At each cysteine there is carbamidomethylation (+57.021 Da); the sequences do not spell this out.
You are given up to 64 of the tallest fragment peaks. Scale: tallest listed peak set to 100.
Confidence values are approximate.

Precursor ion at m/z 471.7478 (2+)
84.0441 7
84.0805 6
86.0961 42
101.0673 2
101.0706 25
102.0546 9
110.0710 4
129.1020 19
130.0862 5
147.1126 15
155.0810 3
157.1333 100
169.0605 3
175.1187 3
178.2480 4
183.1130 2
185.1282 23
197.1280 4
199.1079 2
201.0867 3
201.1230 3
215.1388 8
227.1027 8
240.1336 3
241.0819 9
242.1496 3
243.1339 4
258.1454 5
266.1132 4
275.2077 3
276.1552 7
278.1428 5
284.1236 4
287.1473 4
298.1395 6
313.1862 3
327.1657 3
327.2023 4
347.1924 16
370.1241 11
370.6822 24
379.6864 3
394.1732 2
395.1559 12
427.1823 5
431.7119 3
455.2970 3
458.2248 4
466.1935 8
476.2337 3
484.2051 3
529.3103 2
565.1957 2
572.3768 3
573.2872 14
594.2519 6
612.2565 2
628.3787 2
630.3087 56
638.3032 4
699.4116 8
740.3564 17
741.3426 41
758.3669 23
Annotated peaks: 157.13 -> a2+; 630.31 -> y6+; 86.10 -> imm. L/I; 741.34 -> y7-NH3+; 101.07 -> imm. Q; 370.68 -> y7-H2O++; 185.13 -> b2+; 758.37 -> y7+; 129.10 -> y1-H2O+; 740.36 -> y7-H2O+; 347.19 -> y3+; 147.11 -> y1+; 573.29 -> y5+; 102.05 -> imm. E; 227.10 -> internal PE; 84.04 -> imm. E-H2O; 276.16 -> y2+; 84.08 -> imm. K-NH3; 298.14 -> internal PEA; 278.14 -> y5-H2O++; 258.15 -> y2-H2O+; 427.18 -> internal PEAE; 130.09 -> y1-NH3+; 266.11 -> internal GPE-H2O; 284.12 -> internal GPE; 287.15 -> y5++; 458.22 -> y4-H2O+; 313.19 -> b3+; 201.09 -> internal EA; 242.15 -> internal IQ; 155.08 -> internal GP; 379.69 -> y7++; 476.23 -> y4+; 199.11 -> internal PE-CO
ID: AIQGPEAEK
Posterior probability: 99%
PTMs: none
Formula: C40H67N11O15
Calculated mass: 941.4818 Da
Matched intensity: 80%
Backbone bonds with an ion: 7 of 8
From protein: Aminomethyltransferase (gcvT, A0A246ET92)
Position in protein: 147-155
Specificity: one end was not made by the enzyme

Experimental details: Derived from Prevotella intermedia ATCC 25611 = DSM 20706. Proteolytic enzyme: trypsin. The data come from Orbitrap Fusion Lumos.